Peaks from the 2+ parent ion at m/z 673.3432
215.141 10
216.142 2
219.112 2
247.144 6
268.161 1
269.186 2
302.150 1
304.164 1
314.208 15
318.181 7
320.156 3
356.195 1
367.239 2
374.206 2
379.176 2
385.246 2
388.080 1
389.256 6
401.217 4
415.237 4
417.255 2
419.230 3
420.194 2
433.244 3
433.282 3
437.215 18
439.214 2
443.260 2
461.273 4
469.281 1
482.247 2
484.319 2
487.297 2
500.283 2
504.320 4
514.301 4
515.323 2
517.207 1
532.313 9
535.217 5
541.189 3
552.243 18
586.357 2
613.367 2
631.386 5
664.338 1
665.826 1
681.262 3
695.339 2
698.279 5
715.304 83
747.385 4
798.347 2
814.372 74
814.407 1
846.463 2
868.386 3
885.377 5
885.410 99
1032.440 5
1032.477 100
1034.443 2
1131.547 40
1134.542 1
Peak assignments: 215.141: b2; 219.112: int(FA); 247.144: int(VF); 314.208: b3; 318.181: int(VFA); 433.282: a4; 437.215: y3; 443.260: b4-H2O; 461.273: b4; 504.320: a5; 514.301: b5-H2O; 532.313: b5; 535.217: y4-NH3; 541.189: int(YDFD); 552.243: y4; 613.367: b6-H2O; 631.386: b6; 664.338: p-H2O++; 698.279: y5-NH3; 715.304: y5; 814.372: y6; 868.386: y7-NH3; 885.410: y7; 1032.477: y8; 1131.547: y9
Best hit: TLVFAVYDFDR (very high)
Error: +0.3 ppm
Matched intensity: 86%
Backbone bonds with an ion: 7 of 10
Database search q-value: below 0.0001
Precursor neutral mass: 1344.672 Da
Order taken from the database: T1-L2, F9-R11

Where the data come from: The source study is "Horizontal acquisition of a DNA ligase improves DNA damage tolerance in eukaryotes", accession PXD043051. The sample is from Adineta vaga. Recorded for this sample: material: whole animal soluble protein extract. The enzyme used for digestion was trypsin. The data come from timsTOF Pro.